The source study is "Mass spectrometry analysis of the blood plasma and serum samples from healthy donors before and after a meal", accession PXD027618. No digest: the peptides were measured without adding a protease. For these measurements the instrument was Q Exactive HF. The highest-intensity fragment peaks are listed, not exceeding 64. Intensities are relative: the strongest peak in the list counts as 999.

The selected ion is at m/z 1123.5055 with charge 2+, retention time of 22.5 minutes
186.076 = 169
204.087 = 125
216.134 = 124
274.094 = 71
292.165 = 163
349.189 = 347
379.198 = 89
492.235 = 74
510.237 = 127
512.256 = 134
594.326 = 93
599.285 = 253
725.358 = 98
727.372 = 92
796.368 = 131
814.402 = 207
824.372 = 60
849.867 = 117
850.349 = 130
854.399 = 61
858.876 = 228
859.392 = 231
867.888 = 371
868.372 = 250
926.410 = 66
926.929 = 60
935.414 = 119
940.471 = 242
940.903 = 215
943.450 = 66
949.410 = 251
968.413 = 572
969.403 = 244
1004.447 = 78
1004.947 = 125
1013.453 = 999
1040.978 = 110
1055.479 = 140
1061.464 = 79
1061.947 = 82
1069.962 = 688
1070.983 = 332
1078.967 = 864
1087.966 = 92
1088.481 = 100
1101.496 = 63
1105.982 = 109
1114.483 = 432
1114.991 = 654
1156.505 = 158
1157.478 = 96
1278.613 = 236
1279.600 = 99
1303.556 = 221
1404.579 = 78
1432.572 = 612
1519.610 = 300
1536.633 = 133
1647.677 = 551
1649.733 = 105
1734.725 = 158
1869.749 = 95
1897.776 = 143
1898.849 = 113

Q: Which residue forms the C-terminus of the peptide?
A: Residue: alanine (A).

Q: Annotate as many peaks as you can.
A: b18^2 at 1013.453, b19^2 at 1078.967, b19-H2O^2 at 1069.962, parent-NH3^2 at 1114.991, b13 at 1432.572, b9 at 968.413, b15 at 1647.677, parent-H2O^2 at 1114.483, b16^2 at 867.888, y3 at 349.189, y19-H2O^2 at 1070.983, b14 at 1519.610, y5 at 599.285, b17^2 at 949.410, b9+i at 969.403, y11 at 1278.613, b16-NH3^2 at 859.392, b16-H2O^2 at 858.876, b12 at 1303.556, b17-NH3^2 at 940.903, y7 at 814.402, internal YK at 292.165, b16 at 1734.725, b11 at 1156.505, b17 at 1897.776, b10 at 1055.479, y4 at 512.256, b7 at 796.368, internal SYKM at 510.237, b18-NH3^2 at 1004.947, internal SK at 216.134, y11+i at 1279.600, y6 at 727.372, internal KSY at 379.198, b18-H2O^2 at 1004.447, a13 at 1404.579, y8-NH3 at 926.410, y8 at 943.450, b15^2 at 824.372

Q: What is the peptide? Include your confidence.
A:
- SSTSYNRGDSTFESKSYKMA (0.99)

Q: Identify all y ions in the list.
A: y3, y4, y5, y6, y7, y8 and y11.

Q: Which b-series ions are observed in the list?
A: b7, b9, b10, b11, b12, b13, b14, b15, b16, b17, b18 and b19.

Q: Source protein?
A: Fibrinogen alpha chain (FGA, P02671), residues 585 to 604.

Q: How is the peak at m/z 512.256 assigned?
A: m/z 512.256 corresponds to y4, i.e. the last 4 residues (YKMA), charge 1+.